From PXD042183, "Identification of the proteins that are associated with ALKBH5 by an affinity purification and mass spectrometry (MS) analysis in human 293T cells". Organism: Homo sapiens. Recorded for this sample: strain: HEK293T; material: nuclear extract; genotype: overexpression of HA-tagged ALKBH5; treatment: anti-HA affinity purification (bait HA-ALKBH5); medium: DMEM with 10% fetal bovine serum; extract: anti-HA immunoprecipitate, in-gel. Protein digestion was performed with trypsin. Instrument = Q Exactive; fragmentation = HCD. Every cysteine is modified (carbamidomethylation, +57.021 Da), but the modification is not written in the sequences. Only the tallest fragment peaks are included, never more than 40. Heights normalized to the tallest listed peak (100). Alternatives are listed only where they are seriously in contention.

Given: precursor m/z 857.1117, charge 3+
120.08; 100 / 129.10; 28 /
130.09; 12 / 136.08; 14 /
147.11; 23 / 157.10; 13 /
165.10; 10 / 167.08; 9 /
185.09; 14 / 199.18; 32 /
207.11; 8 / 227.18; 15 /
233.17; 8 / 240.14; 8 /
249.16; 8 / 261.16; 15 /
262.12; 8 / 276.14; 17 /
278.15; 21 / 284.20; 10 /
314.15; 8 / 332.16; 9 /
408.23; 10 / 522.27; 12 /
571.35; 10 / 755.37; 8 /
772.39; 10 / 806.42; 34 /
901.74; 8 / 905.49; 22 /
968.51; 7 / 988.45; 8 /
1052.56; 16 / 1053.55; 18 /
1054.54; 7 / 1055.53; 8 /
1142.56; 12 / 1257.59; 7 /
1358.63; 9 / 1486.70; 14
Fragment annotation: Imm-F (120.08) | y7 (806.42) | y1-H2O (129.10) | y1 (147.11) | y8 (905.49) | y9 (1052.56) | y2 (261.16) | internal VG (157.10) | b11 (1142.56) | y1-NH3 (130.09) | y4 (522.27) | y3 (408.23) | b7 (772.39) | b7-NH3 (755.37) | b2-NH3 (240.14) | internal FN (262.12)
Likeliest peptide: QKVEGTEPTTAFNLFVGNLNFNK picked at isotope +1 [fair] or QKVEGTEPTTAFN(+0.98)LFVGNLNFNK [speculative]
The 1 Da shift has two readings: isotope or deamidation.
Precursor neutral mass: 2568.313 Da (M+1 peak)